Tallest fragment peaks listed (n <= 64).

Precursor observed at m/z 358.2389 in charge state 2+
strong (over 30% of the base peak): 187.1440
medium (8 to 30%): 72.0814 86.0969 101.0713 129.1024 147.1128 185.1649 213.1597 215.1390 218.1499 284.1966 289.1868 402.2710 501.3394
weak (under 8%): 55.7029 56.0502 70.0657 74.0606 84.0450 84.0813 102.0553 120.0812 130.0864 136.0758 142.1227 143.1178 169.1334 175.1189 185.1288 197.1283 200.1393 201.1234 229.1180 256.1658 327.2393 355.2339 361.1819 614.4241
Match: TIVIAAK, 0.99
Calculated monoisotopic mass: 714.4640 Da; Precursor mass error: -1.0 ppm; Cleavages seen: 6 of 6; Protein: Small ribosomal subunit protein uS17 (rpsQ, D8E052); Observed mass: 714.463 Da
Fragment ions:
72.08	Imm-V
74.06	a1
84.08	Imm-K-NH3
86.10	Imm-L/I
129.10	y1-H2O
130.09	y1-NH3
147.11	y1
185.13	internal IA
185.16	internal IV-CO
187.14	a2
197.13	b2-H2O
200.14	y2-H2O
201.12	y2-NH3
213.16	internal IV
215.14	b2
218.15	y2
256.17	internal IAA
284.20	internal VIA
289.19	y3
355.23	internal VIAA
402.27	y4
501.34	y5
614.42	y6

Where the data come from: The material is from Segatella baroniae B14. Sample details: strain: B14; material: cells; medium: M2-B. Proteolysis: trypsin. MS2 spectra: HCD, acquired on Q Exactive HF.